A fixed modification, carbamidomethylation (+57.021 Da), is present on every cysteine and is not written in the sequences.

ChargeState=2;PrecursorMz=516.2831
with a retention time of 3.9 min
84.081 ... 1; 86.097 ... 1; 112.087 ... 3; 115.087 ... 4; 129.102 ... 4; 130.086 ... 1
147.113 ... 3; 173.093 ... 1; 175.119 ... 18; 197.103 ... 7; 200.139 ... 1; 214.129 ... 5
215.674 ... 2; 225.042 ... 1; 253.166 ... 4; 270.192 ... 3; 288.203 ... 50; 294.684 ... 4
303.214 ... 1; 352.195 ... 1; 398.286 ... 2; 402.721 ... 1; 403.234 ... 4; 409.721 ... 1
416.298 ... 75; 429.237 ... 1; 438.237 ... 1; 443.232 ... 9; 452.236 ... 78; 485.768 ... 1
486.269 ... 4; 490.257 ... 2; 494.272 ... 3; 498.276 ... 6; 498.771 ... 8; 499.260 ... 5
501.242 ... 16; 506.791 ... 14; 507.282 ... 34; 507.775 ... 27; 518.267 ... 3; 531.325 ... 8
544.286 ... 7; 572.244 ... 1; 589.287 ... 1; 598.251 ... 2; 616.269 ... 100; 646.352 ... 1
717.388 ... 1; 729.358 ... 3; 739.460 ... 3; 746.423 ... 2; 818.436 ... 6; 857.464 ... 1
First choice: GRTADDIRK
Match confidence: 0.99
Modifications: none | Theoretical neutral mass: 1030.5520 Da | Precursor mass error: -0.3 ppm | Backbone bonds with an ion: 7 of 8 | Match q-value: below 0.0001 | Observed mass: 1030.552 Da | Order taken from the database: G1-R2
Peak annotations:
147.113	y1
303.214	y2
416.298	y3
531.325	y4
646.352	y5
717.388	y6
818.436	y7
409.721	y7(2+)
214.129	b2
501.242	b5
616.269	b6
729.358	b7
443.232	b8(2+)
129.102	y1-18
130.086	y1-17
398.286	y3-18
197.103	b2-17
507.282	precursor-18(2+)
507.775	precursor-17(2+)
173.093	TA internal
270.192	IR internal
84.081	immonium K-17
86.097	immonium L/I
112.087	immonium R-17

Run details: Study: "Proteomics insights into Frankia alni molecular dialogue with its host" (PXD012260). The sample was taken from Frankia alni ACN14a. Conditions of this sample: strain: ACN14a. Proteins were proteolysed with trypsin. Data acquired on Q Exactive.